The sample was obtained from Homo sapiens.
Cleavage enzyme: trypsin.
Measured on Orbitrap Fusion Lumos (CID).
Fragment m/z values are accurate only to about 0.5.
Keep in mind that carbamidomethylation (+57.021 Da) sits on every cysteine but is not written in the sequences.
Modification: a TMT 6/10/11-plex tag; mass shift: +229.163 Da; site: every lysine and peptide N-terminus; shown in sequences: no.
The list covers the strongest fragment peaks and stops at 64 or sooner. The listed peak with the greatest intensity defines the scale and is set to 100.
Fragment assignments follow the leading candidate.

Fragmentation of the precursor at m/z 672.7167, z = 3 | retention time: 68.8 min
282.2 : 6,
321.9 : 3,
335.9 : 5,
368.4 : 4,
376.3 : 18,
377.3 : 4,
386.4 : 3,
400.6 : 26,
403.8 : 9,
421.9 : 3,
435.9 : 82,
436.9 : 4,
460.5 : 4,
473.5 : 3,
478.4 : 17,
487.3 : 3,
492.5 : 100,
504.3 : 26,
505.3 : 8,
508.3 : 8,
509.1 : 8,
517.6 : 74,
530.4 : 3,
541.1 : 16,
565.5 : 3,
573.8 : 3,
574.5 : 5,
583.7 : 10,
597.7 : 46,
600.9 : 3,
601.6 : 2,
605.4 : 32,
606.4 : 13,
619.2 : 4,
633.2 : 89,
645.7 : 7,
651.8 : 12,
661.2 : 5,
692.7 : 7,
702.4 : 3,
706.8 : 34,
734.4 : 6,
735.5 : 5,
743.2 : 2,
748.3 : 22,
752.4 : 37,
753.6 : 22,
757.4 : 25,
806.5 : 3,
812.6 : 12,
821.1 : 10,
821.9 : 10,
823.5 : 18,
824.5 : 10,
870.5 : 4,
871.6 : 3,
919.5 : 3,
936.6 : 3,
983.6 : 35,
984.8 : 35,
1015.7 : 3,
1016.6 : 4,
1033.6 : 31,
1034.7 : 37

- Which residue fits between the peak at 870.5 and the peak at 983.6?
  It works out to 113.1, which fits leucine or isoleucine (L/I) (residue mass 113.1).

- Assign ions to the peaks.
  376.3: y(1) +K | 504.3: y(2) +Q | 605.4: y(3) +T | 752.4: y(4) +F | 823.5: y(5) +A | 936.6: y(6) +L | 1033.6: y(7) +P | 517.6: y(7)^2 | 573.8: y(8)^2 +L | 870.5: b(6) | 435.9: b(6)^2 | 983.6: b(7) +L | 492.5: b(7)^2 | 541.1: b(8)^2 +P | 597.7: b(9)^2 +L | 633.2: b(10)^2 +A | 706.8: b(11)^2 +F | 757.4: b(12)^2 +T | 821.1: b(13)^2 +Q | 487.3: y(2)-17 | 734.4: y(4)-18 | 1016.6: y(7)-17 | 508.3: y(7)-18^2 or y(12)-18^3 | 606.4: y(3)+i | 753.6: y(4)+i | 824.5: y(5)+i

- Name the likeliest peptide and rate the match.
  M[Oxidation]VGHEALPLAFTQK
Confidence in the match: firm, 98%